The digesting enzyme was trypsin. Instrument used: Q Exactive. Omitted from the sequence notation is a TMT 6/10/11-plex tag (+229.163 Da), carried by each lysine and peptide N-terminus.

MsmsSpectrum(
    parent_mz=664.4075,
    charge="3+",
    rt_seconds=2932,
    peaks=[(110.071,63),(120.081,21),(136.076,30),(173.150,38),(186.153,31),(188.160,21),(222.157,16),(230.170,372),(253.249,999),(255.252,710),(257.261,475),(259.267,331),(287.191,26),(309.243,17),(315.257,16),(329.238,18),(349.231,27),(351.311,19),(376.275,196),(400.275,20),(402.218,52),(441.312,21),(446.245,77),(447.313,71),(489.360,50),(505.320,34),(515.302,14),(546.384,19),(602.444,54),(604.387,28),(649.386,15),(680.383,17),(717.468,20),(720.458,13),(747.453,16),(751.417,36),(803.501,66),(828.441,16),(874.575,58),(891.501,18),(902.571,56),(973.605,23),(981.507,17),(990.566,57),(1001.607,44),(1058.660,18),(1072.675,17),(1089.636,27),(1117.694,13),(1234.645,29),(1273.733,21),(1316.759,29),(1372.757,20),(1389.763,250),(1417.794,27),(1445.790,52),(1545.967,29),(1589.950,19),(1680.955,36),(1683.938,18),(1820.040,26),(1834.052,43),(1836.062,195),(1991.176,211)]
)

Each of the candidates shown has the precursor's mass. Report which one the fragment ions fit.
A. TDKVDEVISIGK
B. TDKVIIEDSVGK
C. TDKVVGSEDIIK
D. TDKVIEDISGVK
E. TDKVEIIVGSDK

Answer: C, TDKVVGSEDIIK. Matched b and y fragment ions: 7 for A, 6 for B, 12 for C, 6 for D and 6 for E.

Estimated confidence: confident, 99%
Peak identities: 230.170 = whole tag | 376.275 = y1 | 446.245 = b2 | 489.360 = y2 | 602.444 = y3 | 717.468 = y4 | 803.501 = b3 | 874.575 = a4 | 902.571 = b4 | 990.566 = y7 | 1058.660 = b6 | 1089.636 = y8 | 1389.763 = b9 | 1545.967 = y10